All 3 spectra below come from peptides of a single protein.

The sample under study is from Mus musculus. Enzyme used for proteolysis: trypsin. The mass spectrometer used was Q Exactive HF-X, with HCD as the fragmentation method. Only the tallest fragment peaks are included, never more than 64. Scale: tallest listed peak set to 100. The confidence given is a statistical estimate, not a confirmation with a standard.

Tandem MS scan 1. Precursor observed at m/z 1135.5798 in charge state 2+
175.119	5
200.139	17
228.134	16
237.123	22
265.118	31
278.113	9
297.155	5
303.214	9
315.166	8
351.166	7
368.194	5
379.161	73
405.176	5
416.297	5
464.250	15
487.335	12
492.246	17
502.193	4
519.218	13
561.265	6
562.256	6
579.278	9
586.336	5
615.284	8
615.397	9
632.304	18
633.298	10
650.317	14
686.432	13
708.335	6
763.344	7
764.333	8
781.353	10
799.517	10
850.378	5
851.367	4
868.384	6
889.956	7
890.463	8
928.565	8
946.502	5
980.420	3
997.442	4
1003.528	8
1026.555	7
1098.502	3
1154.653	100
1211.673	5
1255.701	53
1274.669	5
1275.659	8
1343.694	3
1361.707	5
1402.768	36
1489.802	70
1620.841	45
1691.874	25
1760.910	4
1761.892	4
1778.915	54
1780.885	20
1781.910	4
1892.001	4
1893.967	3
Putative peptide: TYNISAMSFTPEELAQALRK
Conf.: 0.99
Next best: nothing close
Assigned peaks:
1154.653: y10
379.161: b3
1489.802: y13
1778.915: y16
1255.701: y11
1620.841: y14
1402.768: y12
265.118: b2
1691.874: y15
237.123: a2
632.304: b6-H2O
200.139: internal NI-CO
492.246: b4
228.134: internal NI
464.250: a4
650.317: b6
686.432: y6
487.335: y4
781.353: b7
799.517: y7
579.278: b5
303.214: y2
615.397: y5
278.113: internal YN
764.333: b7-NH3
890.463: y16++ iso1
928.565: y8
1003.528: y18++
315.166: internal NIS
351.166: a3
763.344: b7-H2O
889.956: y16++
561.265: b5-H2O
868.384: b8
562.256: b5-NH3
297.155: internal NIS-H2O
946.502: y17++
850.378: b8-H2O
416.297: y3
851.367: b8-NH3
1892.001: y17
997.442: b9-H2O
1761.892: y16-NH3
1760.910: y16-H2O
1098.502: b10-H2O

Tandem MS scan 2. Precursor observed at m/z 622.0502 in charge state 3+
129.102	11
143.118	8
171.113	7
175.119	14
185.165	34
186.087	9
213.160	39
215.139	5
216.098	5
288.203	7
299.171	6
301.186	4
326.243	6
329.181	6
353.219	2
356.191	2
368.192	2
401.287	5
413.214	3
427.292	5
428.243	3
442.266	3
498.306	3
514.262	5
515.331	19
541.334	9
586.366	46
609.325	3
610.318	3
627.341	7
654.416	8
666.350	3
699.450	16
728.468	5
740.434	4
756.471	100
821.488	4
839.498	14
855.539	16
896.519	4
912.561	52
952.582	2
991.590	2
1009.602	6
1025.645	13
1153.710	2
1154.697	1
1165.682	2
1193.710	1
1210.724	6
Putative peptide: VLITGGLGQLGVGLANLLR
Conf.: 0.99
Next best: nothing close
Assigned peaks:
756.471: y7
912.561: y9
586.366: y5
213.160: b2
185.165: a2
515.331: y4
855.539: y8
699.450: y6
175.119: y1
839.498: b9
1025.645: y10
541.334: b6
186.087: internal GQ
654.416: b7
143.118: internal GL-CO
171.113: internal GL
288.203: y2
326.243: b3
1009.602: b11
299.171: internal LGQ
329.181: internal ITGG
1210.724: y12
401.287: y3
215.139: internal IT
427.292: b4
216.098: internal TGG
821.488: b9-H2O
498.306: y4-NH3
991.590: b11-H2O
952.582: b10
356.191: internal GLGQ
1165.682: b13
1153.710: y11

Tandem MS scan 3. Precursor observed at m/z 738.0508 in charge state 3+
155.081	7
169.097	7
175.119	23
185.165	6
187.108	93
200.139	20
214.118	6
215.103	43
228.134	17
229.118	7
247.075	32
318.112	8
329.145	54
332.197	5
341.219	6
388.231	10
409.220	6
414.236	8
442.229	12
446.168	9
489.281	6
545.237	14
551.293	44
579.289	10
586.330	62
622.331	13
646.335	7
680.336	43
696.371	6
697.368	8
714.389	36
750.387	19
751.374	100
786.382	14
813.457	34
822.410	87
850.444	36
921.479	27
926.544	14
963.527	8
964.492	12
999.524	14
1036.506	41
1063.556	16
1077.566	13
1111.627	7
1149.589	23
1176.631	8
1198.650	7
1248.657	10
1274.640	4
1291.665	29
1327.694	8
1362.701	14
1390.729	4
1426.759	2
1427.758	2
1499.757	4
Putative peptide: DVNITGLHNVLDVAAEYNVR
Conf.: 0.99
Next best: nothing close
Assigned peaks:
751.374: y6
187.108: a2
822.410: y7
329.145: b3
551.293: y4
215.103: b2
680.336: y5
1036.506: y9
850.444: b8
1291.665: b12
921.479: y8
1149.589: y10
175.119: y1
200.139: internal NI-CO
750.387: y13++
228.134: internal NI
1063.556: b10
1362.701: y12
999.524: y18++
964.492: b9
442.229: b4
1248.657: y11
388.231: y3
414.236: a4
1176.631: b11
646.335: b12++
229.118: internal LD
409.220: internal TGLH
214.118: internal VN
1274.640: b12-NH3
1499.757: y13
1390.729: b13

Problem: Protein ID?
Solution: L-threonine 3-dehydrogenase, mitochondrial (Tdh, Q8K3F7).

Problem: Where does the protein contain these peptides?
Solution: VLITGGLGQLGVGLANLLR (58-76), DVNITGLHNVLDVAAEYNVR (145-164), TYNISAMSFTPEELAQALRK (290-309).

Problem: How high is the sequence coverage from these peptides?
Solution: The peptides cover 59 of the 373 residues, i.e. 16%.